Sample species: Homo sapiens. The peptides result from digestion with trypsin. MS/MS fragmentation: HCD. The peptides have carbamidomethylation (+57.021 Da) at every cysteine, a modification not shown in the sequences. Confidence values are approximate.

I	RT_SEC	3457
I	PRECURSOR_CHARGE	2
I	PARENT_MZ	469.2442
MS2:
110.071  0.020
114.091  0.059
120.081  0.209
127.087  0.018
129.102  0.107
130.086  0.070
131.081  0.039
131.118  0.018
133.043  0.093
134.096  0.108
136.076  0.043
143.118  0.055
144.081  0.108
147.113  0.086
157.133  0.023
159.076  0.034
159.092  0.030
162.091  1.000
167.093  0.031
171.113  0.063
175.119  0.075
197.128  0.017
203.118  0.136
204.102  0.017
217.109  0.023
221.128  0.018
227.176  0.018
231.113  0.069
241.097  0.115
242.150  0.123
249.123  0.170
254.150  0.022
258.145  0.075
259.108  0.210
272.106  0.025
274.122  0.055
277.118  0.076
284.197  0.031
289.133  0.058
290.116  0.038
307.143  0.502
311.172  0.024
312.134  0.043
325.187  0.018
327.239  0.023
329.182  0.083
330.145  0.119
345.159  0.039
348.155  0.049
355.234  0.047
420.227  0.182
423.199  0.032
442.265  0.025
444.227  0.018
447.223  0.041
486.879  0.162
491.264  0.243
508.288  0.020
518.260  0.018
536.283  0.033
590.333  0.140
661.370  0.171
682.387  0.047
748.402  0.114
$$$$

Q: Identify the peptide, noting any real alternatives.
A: (+42.01)-FSAVALCK [0.99]

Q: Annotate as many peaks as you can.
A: 147.11 y1, 307.14 y2, 420.23 y3, 491.26 y4, 590.33 y5, 661.37 y6, 748.40 y7, 277.12 b2, 348.16 b3, 447.22 b4, 518.26 b5, 129.10 y1-H2O, 130.09 y1-NH3, 289.13 y2-H2O, 290.12 y2-NH3, 259.11 b2-H2O, 330.15 b3-H2O, 162.09 a1, 249.12 a2, 131.08 internal SA-CO, 143.12 internal AV-CO, 159.08 internal SA, 171.11 internal AV, 242.15 internal AVA, 258.15 internal SAV, 274.12 internal LC, 284.20 internal VAL, 329.18 internal SAVA, 345.16 internal ALC, 355.23 internal AVAL, 444.23 internal VALC, 120.08 F immonium, 133.04 C(cam) immonium